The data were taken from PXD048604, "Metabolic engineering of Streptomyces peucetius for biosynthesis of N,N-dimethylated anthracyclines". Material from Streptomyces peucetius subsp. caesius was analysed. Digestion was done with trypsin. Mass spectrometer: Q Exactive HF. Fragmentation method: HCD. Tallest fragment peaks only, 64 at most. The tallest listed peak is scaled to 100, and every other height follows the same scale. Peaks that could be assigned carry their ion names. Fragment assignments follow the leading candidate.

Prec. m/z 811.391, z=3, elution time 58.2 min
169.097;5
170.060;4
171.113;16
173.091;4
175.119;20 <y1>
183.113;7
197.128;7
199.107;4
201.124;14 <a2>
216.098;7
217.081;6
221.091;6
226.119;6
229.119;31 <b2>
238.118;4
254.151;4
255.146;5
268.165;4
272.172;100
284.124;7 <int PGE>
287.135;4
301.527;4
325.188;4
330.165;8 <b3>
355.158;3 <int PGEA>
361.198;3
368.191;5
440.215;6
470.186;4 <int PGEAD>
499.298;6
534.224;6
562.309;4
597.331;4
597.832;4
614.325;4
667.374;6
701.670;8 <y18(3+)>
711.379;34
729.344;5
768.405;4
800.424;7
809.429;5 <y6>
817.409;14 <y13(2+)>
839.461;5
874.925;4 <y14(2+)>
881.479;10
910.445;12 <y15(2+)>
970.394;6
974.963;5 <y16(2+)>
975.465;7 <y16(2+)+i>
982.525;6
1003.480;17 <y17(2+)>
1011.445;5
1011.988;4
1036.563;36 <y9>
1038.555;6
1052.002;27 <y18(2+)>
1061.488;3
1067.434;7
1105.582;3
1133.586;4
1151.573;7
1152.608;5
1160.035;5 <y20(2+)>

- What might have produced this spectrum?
  IDTPGEADYYRN[+0.9840]GGIMQYVLR - 0.98